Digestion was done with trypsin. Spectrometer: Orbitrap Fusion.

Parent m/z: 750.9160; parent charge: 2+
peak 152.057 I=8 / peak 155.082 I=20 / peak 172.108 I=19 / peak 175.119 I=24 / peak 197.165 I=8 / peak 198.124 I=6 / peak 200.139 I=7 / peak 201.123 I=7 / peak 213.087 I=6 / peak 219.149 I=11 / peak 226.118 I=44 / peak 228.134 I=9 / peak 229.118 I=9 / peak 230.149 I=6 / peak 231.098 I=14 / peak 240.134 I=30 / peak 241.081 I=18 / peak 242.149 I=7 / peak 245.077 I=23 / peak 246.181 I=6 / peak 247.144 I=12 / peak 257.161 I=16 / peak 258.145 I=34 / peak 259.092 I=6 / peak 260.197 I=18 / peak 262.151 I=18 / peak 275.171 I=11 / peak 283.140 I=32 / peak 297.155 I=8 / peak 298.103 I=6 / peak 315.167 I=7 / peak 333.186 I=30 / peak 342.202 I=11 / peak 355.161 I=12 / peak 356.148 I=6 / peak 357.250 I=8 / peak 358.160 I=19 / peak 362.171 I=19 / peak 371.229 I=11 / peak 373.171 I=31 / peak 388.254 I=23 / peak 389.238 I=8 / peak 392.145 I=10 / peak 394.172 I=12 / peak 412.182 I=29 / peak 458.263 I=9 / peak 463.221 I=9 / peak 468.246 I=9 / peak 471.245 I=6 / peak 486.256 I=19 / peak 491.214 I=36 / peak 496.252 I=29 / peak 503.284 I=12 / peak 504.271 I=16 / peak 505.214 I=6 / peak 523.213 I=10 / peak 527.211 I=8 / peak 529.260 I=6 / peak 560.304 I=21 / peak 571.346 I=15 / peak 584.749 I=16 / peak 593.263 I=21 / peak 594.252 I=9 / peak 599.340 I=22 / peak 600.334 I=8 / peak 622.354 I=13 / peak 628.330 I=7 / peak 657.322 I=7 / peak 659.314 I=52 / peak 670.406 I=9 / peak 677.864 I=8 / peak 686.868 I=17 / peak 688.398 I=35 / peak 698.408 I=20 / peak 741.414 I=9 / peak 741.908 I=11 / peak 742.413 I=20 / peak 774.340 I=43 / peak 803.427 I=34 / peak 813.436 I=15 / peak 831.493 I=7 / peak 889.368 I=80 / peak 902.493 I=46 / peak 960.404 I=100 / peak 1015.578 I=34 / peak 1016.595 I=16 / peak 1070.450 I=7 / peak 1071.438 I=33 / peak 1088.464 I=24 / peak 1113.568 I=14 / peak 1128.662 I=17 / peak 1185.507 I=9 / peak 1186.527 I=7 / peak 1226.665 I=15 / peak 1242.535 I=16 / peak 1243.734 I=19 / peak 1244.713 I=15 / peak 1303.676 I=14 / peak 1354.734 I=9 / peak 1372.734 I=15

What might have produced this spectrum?
KEDLLVDKGDLQK
Conf.: confident

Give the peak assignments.
275.171 y2+ | 388.254 y3+ | 503.284 y4+ | 560.304 y5+ | 688.398 y6+ | 803.427 y7+ | 902.493 y8+ | 1015.578 y9+ | 1128.662 y10+ | 622.354 y11++ | 1372.734 y12+ | 686.868 y12++ | 258.145 b2+ | 373.171 b3+ | 486.256 b4+ | 599.340 b5+ | 698.408 b6+ | 813.436 b7+ | 1113.568 b10+ | 1226.665 b11+ | 677.864 b12++ | 257.161 y2-H2O+ | 371.229 y3-NH3+ | 240.134 b2-H2O+ | 355.161 b3-H2O+ | 356.148 b3-NH3+ | 468.246 b4-H2O+ | 230.149 a2+ | 458.263 a4+ | 571.346 a5+ | 741.908 prec-H2O++ | 342.202 int. DLL | 358.160 int. EDL | 471.245 int. EDLL
Apparently also in the isolation window: EEGPQADDYYASR [z=2] - 175.119 y1+ | 259.092 b2+ | 262.151 y2+ | 333.186 y3+ | 496.252 y4+ | 659.314 y5+ | 774.340 y6+ | 889.368 y7+ | 960.404 y8+ | 1088.464 y9+ | 1242.535 y11+